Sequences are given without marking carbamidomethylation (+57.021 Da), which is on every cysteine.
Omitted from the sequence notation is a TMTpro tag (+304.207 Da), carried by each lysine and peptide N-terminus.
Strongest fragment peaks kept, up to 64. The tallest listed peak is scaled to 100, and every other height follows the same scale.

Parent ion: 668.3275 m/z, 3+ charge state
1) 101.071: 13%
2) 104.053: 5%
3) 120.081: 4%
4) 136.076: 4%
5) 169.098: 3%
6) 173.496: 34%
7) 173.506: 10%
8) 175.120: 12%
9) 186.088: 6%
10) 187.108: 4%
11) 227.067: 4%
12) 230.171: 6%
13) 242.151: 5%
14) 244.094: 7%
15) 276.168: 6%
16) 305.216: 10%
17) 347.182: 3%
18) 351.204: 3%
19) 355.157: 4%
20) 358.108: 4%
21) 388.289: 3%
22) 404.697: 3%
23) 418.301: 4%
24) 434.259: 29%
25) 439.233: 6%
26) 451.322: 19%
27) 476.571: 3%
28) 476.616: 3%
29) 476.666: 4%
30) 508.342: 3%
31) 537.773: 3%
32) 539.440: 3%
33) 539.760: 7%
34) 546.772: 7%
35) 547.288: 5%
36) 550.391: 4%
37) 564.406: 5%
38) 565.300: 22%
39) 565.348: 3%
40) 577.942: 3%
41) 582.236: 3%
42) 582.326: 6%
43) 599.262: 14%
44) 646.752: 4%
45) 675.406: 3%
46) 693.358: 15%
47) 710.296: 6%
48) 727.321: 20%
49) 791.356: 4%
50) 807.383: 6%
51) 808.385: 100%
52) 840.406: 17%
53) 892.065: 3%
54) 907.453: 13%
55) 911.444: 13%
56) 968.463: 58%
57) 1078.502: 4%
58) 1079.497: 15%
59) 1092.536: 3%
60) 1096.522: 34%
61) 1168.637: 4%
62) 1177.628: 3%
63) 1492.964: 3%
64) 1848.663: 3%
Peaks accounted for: y(1) (175.120), y(2) (276.168), y(3) (439.233), y(4) (599.262), y(5) (727.321), y(6) (840.406), y(7) (911.444), y(8) (968.463), y(9) (1096.522), b(1) (434.259), b(2) (565.300), b(3) (693.358), b(4) (808.385), b(5) (907.453), b(7) (1092.536), y(4)-NH3 (582.236), y(5)-NH3 (710.296), y(5)-H2O++ (355.157), y(9)-NH3 (1079.497), y(9)-H2O++ (539.760), b(2)-H2O (547.288), b(4)-NH3 (791.356), int. QG (186.088), int. LQ (242.151), int. QD (244.094), immonium Q (101.071), immonium M (104.053), immonium Y (136.076), tag ion (305.216)
Assignment: EMQDVQGALQCYTR (confidence 0.99)
PTMs: only the fixed ones
Chemical formula: C77[13C]7H136N22[15N]2O28S2
Mass error: +1.7 ppm
Taxon: Mus musculus
Order not shown by the fragments: none

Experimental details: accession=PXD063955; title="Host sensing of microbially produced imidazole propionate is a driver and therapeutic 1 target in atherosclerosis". Source species: Mus musculus. Proteolytic enzyme: trypsin. Fragmentation by HCD; spectra measured on Orbitrap Fusion.